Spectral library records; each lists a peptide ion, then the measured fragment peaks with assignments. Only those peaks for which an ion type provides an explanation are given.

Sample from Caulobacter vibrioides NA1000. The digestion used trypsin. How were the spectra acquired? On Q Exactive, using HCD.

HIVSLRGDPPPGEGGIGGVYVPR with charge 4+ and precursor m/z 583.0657
175.1188,"0.066" y1
201.1230,"0.046" SL internal
223.1551,"0.180" a2
251.1500,"0.193" b2
255.1451,"0.089" y2-NH3
272.1720,"0.127" y2
337.1871,"0.024" y6-NH3²⁺
341.1446,"0.047" PGEG internal
349.1866,"0.039" PPPG internal
358.2010,"0.052" b10³⁺
371.2383,"0.099" y3
377.1802,"0.023" GGVY internal
409.5593,"0.041" b12³⁺
439.7449,"0.130" b8²⁺
478.2271,"0.045" PPPGE internal
488.2724,"0.216" b9²⁺
534.3036,"0.568" y4
536.7988,"0.189" b10²⁺
613.8365,"0.124" b12²⁺
633.3722,"0.092" y5
678.3563,"0.080" b13²⁺
690.3928,"0.234" y6
706.8671,"0.089" b14²⁺
735.3788,"0.440" b15²⁺
747.4142,"1.000" y7
860.4902,"0.050" y8
878.4843,"0.426" b8
975.5328,"0.062" b9
Estimated probability: 0.99

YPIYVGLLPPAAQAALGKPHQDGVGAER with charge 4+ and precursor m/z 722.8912
200.1030,"0.054" AQ internal
211.1443,"0.052" PI internal
233.1285,"0.043" a2
235.1184,"0.038" PH internal
261.1232,"0.074" b2
266.1498,"0.168" y5²⁺
270.1808,"0.037" VGL internal
271.1404,"0.045" AAQ internal
337.1870,"0.129" PPAA internal
368.1919,"0.042" PAAQ internal
374.2074,"0.182" b3
432.2208,"0.059" y4
433.2457,"0.048" IYVG internal
465.2457,"0.184" PPAAQ internal
473.2748,"0.088" PIYV internal
484.7307,"0.039" y9²⁺
530.2966,"0.046" PIYVG internal
533.2571,"0.195" y10²⁺
536.2828,"0.064" PPAAQA internal
537.2740,"0.073" b4
588.3098,"0.246" y6
597.3038,"0.039" y11²⁺
608.3408,"0.048" a5
624.9946,"0.087" y19³⁺
625.8156,"0.223" y12²⁺
636.3394,"0.076" b5
643.3826,"0.139" PIYVGL internal
657.3447,"1.000" y20³⁺
682.3564,"0.199" y13²⁺
693.3597,"0.080" b6
703.3378,"0.095" y7
717.8761,"0.317" y14²⁺
753.3944,"0.345" y15²⁺
778.4503,"0.110" a7
806.4444,"0.313" b7
808.9127,"0.095" y16-NH3²⁺
817.4226,"0.123" y16²⁺
831.3950,"0.101" y8
852.9419,"0.144" y17²⁺
888.4618,"0.085" y18²⁺
891.5339,"0.092" a8
919.5286,"0.678" b8
928.4750,"0.040" y19-NH3²⁺
936.9879,"0.351" y19²⁺
968.4565,"0.047" y9
985.5145,"0.417" y20²⁺
1065.5076,"0.528" y10
1184.6641,"0.044" b11
1250.6240,"0.091" y12
1255.7072,"0.057" b12
Estimated probability: 0.98

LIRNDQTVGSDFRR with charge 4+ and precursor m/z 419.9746
120.0808,"0.067" imm. F
175.1190,"0.285" y1
199.1807,"0.248" a2
231.1348,"0.048" y3-NH3²⁺
239.6476,"1.000" y3²⁺
314.1951,"0.050" y2-NH3
369.1878,"0.529" y6²⁺
386.1780,"0.160" RND internal
461.2616,"0.069" y3-NH3
462.2457,"0.114" b8-NH3²⁺
469.2462,"0.469" y8²⁺
484.2429,"0.305" y12³⁺
499.2617,"0.193" IRND internal
514.2333,"0.048" RNDQ internal
521.9374,"0.289" y13³⁺
524.7617,"0.192" y9-NH3²⁺
533.2746,"0.077" y9²⁺
612.3465,"0.226" b5
663.3171,"0.049" y5-NH3
720.3422,"0.172" y6-NH3
737.3645,"0.053" y6
740.4066,"0.107" b6
841.4528,"0.055" b7
Estimated probability: 0.99

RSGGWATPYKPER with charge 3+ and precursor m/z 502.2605
136.0760,"0.165" imm. Y
159.0919,"0.222" imm. W
175.1197,"0.380" y1
233.1288,"0.259" PY-CO internal
261.1240,"0.104" PY internal
272.6353,"0.112" b5²⁺
358.1844,"0.101" b4
358.6774,"0.111" b7²⁺
395.2174,"0.601" y6²⁺
401.2153,"0.646" y3
445.7411,"0.109" y7²⁺
496.2577,"0.328" p-H2O³⁺
516.2707,"0.144" a5
529.3101,"0.357" y4
544.2644,"0.347" b5
587.3075,"0.266" a6
592.3009,"0.390" b11-H2O²⁺
615.3010,"0.764" b6
688.3513,"0.219" a7
692.3734,"0.361" y5
698.3364,"0.139" b7-H2O
716.3500,"0.397" b7
789.4268,"1.000" y6
Estimated probability: 0.99

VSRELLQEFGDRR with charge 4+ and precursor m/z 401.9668
112.0870,"0.067" imm. R-NH3
120.0805,"0.823" imm. F
166.1130,"0.475" y2²⁺
175.1185,"0.300" y1
314.1927,"0.061" y2-NH3
325.6702,"0.328" y5²⁺
331.2180,"0.141" y2
373.1801,"0.061" SRE internal
381.1864,"0.062" y6-H2O²⁺
390.1909,"0.210" y6²⁺
444.2535,"0.059" a4
445.2150,"0.096" y7-H2O²⁺
445.7092,"0.423" y7-NH3²⁺
454.2206,"0.452" y7²⁺
472.2484,"0.193" b4
473.5847,"0.077" y11³⁺
502.5966,"1.000" y12³⁺
510.7626,"0.145" y8²⁺
567.3044,"0.183" y9²⁺
585.3333,"0.402" b5
631.8260,"0.057" y10²⁺
633.3085,"0.071" y5-NH3
698.4196,"0.087" b6
Estimated probability: 0.99

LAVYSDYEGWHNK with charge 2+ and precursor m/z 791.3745
110.0713,"0.242" imm. H
129.1020,"1.000" y1-H2O
130.0862,"0.202" y1-NH3
136.0753,"0.361" imm. Y
147.1122,"0.297" y1
157.1332,"0.216" a2
185.1279,"0.535" b2
261.1558,"0.069" y2
284.1959,"0.295" b3
398.2147,"0.168" y3
641.3171,"0.201" y5
770.3607,"0.141" y6
933.4306,"0.225" y7
1048.4551,"0.134" y8
1135.4883,"0.233" y9
1298.5378,"0.225" y10
Estimated probability: 0.99